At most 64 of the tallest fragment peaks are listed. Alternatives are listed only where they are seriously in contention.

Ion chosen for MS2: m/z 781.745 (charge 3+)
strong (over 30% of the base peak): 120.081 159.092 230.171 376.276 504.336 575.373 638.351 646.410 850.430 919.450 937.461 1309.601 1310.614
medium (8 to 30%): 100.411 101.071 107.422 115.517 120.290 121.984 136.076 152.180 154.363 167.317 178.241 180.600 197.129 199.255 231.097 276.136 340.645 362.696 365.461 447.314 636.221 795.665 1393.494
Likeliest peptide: (+229.16)-FFNPDSWADLFQAAGAK(+229.16) [99%]
Mods: a TMT 6/10/11-plex tag on the N-terminus and a TMT 6/10/11-plex tag on K17 | Molecular formula: C105[13C]8H161N23[15N]2O29 | Theoretical neutral mass: 2342.2101 Da | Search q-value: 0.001 | Neutral mass: 2342.213 Da | Residues the ladder does not order: F1-N3, P4-D5, W7-D9, L10-Q12
Annotated peaks: 101.071 Imm-Q; 120.081 Imm-F; 159.092 Imm-W; 230.171 intact tag; 276.136 FQ internal; 376.276 y1; 447.314 y2; 504.336 y3; 575.373 y4; 638.351 b3; 646.410 y5; 850.430 b5; 919.450 b6-H2O; 937.461 b6; 1309.601 b9

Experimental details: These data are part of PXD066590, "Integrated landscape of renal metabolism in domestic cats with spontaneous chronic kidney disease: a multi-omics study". The sample under study is from Felis catus. Conditions of this sample: material: kidney medulla. The proteins had been digested by trypsin. Measured on Orbitrap Fusion Lumos.